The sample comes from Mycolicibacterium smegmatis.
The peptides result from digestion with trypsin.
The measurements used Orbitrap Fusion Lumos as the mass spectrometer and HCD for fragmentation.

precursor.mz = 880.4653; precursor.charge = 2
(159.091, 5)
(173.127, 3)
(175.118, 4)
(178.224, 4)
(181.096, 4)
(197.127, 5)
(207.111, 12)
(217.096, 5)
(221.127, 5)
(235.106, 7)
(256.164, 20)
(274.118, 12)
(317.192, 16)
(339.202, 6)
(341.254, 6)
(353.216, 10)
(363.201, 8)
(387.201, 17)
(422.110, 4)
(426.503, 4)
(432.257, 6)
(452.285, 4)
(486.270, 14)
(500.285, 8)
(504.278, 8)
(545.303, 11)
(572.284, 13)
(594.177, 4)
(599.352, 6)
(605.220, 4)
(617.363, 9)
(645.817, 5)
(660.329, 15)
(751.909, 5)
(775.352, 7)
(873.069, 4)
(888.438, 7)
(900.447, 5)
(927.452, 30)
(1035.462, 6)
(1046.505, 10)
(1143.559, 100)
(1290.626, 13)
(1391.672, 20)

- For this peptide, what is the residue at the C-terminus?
  R, that is, arginine.

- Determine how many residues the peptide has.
  Peptide length = 17 residues.

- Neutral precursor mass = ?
  Using (m/z − 1.00728) × 2, the mass is 1758.916 Da.

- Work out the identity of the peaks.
  175.118,y1
256.164,b3
317.192,y3
452.285,b5-H2O
545.303,y5
572.284,y11++
599.352,b6-H2O
617.363,b6
645.817,y12++
660.329,y6
775.352,y7
888.438,y8
1046.505,y10
1143.559,y11
1290.626,y12
1391.672,y13

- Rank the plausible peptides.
  VGVITFPGTLDDIDAAR (99%)

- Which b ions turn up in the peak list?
  b3 and b6.

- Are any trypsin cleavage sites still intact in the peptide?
  Missed cleavages: none.